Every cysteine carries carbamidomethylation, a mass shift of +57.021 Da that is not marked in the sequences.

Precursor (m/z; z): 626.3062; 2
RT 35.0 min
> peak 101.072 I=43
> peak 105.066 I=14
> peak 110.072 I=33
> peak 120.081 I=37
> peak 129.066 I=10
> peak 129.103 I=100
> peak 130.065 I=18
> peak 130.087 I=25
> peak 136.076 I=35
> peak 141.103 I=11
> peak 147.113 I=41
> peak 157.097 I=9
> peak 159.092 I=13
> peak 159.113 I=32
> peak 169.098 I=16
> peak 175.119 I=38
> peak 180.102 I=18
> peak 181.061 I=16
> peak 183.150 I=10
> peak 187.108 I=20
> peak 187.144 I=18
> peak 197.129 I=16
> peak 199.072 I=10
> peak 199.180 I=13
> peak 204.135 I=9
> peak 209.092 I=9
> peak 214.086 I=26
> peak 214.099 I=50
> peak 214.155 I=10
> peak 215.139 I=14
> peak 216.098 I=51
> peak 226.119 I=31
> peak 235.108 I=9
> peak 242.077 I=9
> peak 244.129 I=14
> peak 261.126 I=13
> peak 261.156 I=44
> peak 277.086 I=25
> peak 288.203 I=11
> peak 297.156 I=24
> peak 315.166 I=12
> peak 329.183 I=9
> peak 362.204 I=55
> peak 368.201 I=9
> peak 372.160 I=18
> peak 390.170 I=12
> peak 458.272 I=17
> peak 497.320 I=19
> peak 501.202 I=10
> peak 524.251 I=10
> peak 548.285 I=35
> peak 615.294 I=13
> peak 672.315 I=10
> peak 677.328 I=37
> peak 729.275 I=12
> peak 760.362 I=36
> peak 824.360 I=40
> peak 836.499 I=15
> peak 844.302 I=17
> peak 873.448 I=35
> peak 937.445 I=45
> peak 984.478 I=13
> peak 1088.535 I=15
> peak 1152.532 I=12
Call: VSQLM[Oxidation]EWTNK, 0.99
PTMs: oxidation on M5; Chemical formula: C54H86N14O18S; Calculated mass: 1250.5965 Da; Precursor mass error: +1.1 ppm; Matched intensity: 51%; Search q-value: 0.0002; Protein's organism: Homo sapiens; Neutral mass: 1250.598 Da
Assigned peaks: immonium Q at 101.072 | y(1)-H2O at 129.103 | y(1)-NH3 at 130.087 | y(1) at 147.113 | immonium W at 159.092 | a(2) at 159.113 | b(2)-H2O at 169.098 | b(2) at 187.108 | y(2)-NH3 at 244.129 | y(2) at 261.156 | b(3)-H2O at 297.156 | b(3) at 315.166 | internal SQL at 329.183 | y(3) at 362.204 | internal LM[Oxidation]E-H2O at 372.160 | internal LM[Oxidation]E at 390.170 | y(8)-H2O++ at 524.251 | y(4) at 548.285 | y(5) at 677.328 | y(6)-CH4SO at 760.362 | y(6) at 824.360 | y(7)-CH4SO at 873.448 | y(7) at 937.445 | y(9)-CH4SO at 1088.535 | y(9) at 1152.532

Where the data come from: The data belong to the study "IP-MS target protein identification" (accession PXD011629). Experimental condition: material: SDS-PAGE gel band of immunoprecipitate; treatment: immunoprecipitation with monoclonal antibody; extract: antibody pull-down, in-gel digest. Protease for the digest: trypsin. These are HCD spectra.